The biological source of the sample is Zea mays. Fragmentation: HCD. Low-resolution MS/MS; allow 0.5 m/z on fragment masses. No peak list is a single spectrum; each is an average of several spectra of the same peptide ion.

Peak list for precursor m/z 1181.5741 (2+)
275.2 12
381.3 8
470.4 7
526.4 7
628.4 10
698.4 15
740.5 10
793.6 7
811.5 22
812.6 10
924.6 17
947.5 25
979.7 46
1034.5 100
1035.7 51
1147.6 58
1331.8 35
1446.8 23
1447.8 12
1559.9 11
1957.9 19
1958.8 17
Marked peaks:
947.5  y8
1034.5  y9
1147.6  y10
1331.8  y12
1446.8  y13
1559.9  y14
1957.9  y18
979.7  y18^2
275.2  b2-NH3
1035.7  y9+i
1447.8  y13+i
1958.8  y18+i
ID: YQLPGEDLDALISVSNDEDLR (probable, 90%)
Calculated monoisotopic mass: 2361.1336 Da
Intensity explained: 78%